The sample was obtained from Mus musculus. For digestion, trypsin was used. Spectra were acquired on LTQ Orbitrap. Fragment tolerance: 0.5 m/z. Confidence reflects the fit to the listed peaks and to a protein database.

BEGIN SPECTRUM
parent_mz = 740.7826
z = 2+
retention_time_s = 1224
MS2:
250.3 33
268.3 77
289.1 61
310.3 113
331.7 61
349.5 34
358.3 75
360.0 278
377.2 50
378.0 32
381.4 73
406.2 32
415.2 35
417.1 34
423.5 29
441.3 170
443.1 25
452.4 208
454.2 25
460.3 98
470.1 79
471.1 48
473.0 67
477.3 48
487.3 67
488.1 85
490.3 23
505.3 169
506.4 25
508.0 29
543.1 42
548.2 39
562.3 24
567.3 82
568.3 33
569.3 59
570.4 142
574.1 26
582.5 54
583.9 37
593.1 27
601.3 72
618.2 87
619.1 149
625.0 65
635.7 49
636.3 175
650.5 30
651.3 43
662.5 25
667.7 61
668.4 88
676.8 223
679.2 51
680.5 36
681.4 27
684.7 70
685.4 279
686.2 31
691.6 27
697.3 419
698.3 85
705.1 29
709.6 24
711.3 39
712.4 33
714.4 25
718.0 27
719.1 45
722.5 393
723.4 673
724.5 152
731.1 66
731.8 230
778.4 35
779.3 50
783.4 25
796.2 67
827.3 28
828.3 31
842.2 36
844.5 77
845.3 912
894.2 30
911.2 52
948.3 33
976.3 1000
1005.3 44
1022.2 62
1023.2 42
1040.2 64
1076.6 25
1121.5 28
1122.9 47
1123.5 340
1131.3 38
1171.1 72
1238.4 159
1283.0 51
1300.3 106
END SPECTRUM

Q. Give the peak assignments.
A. [(310.3, "y2"), (441.3, "y3"), (570.4, "y4"), (685.4, "y5"), (845.3, "y6"), (976.3, "y7"), (1123.5, "y8"), (1238.4, "y9"), (676.8, "y10^2"), (358.3, "b4"), (505.3, "b5"), (636.3, "b6"), (668.4, "y5-NH3"), (827.3, "y6-H2O"), (828.3, "y6-NH3"), (487.3, "b5-H2O"), (488.1, "b5-NH3"), (618.2, "b6-H2O"), (778.4, "b7-H2O"), (779.3, "b7-NH3"), (477.3, "a5"), (731.8, "prec-H2O^2"), (506.4, "b5+i"), (686.2, "y5+i")]

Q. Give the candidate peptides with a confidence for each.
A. GANDFMC(cam)DEMER(+6)
Conf.: firm, 99%

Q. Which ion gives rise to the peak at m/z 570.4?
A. The m/z 570.4 peak is y4, meaning the last 4 residues (EMER), charge 1+.

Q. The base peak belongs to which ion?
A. At m/z 976.3: y7, corresponding to the last 7 residues (MCDEMER), charge 1+.

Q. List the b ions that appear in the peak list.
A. b4, b5 and b6.

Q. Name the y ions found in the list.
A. y2, y3, y4, y5, y6, y7, y8, y9 and y10.